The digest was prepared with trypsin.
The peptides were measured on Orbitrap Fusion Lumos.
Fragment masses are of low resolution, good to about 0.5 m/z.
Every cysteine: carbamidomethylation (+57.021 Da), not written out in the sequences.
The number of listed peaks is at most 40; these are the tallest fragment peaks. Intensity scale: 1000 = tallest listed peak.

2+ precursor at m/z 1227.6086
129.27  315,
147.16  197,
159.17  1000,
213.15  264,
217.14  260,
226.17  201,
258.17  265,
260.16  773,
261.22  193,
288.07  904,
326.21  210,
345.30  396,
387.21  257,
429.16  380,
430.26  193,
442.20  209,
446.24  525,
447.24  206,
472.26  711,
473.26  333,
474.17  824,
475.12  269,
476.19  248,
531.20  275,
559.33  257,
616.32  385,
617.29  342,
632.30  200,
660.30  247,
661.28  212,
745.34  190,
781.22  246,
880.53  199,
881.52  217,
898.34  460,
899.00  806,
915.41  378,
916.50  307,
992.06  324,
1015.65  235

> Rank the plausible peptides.
* SEAWWPQLHSFAVGLEGSPDLK 0.99

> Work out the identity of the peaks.
* 159.17 = imm W
* 288.07 = b3
* 474.17 = b4
* 260.16 = y2
* 472.26 = y4
* 616.32 = y6
* 915.41 = y9
* 992.06 = b18 2+
* 475.12 = b4 iso1
* 217.14 = b2
* 559.33 = y5
* 660.30 = b5
* 632.30 = a5
* 147.16 = y1
* 745.34 = y7